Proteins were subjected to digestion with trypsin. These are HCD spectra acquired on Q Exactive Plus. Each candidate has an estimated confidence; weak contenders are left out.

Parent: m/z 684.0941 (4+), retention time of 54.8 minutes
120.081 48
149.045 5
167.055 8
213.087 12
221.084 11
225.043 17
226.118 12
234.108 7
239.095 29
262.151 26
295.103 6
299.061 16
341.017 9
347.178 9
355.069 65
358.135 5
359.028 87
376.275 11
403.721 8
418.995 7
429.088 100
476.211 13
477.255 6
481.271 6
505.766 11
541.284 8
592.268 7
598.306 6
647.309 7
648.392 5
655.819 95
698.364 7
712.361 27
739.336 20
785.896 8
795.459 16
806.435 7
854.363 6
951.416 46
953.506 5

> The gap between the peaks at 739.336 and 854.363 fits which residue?
The gap comes to 115.027. The residue that fits is aspartate (D), residue mass 115.027.

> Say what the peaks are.
262.151: y2, 592.268: y6, 739.336: y7, 854.363: y8, 951.416: y9, 476.211: y9++, 481.271: b2, 347.178: b4++, 806.435: b5, 403.721: b5++, 953.506: b6, 477.255: b6++, 505.766: b7++, 541.284: b8++, 598.306: b9++, 655.819: b10++, 712.361: b11++, 785.896: b12++, 647.309: b10-NH3++, 213.087: internal PD, 358.135: internal GAND, 120.081: immonium F

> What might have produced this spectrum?
1. [+229.1629]-HNPDLFGANDLFLVPDFGASDSR, 99%

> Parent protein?
M20 family metallo-hydrolase (E8L03_03515, A0ABX6NDB2), residues 180 to 202 (shared; other genes: 1).